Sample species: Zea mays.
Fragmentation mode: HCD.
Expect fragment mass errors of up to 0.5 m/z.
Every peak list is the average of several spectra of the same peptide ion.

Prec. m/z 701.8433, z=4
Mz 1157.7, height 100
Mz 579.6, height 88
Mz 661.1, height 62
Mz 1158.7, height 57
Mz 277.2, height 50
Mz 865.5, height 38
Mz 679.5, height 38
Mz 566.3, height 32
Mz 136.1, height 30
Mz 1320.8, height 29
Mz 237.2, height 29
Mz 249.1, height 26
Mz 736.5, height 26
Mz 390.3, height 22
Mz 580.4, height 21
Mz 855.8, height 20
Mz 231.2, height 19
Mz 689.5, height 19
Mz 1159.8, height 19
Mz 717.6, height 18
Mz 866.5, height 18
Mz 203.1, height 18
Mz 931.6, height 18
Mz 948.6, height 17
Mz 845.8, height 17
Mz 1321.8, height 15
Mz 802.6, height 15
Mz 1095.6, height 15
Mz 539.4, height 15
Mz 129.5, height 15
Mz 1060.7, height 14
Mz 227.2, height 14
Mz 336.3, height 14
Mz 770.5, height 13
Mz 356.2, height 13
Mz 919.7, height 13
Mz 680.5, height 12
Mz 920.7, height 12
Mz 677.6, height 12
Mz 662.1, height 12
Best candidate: VHVDDIGETEFEIYPEEITEAIKAG [99%]
Elemental formula: C125H190N28O45 | Calculated mass: 2803.3440 Da | Matched intensity: 70%
Interpreted peaks: Y immonium 136.1, b2 237.2, b3 336.3, b5 566.3, y11++ 579.6, y12++ 661.1, b12-H2O++ 677.6, b6 679.5, b6 isotope 680.5, y7 689.5, y13++ 717.6, b7 736.5, y8 802.6, y15++ 855.8, b8 865.5, b8 isotope 866.5, y9 931.6, b9-H2O 948.6, y10 1060.7, b10 1095.6, y11 1157.7, y11 isotope 1158.7, y12 or b23-H2O++ 1320.8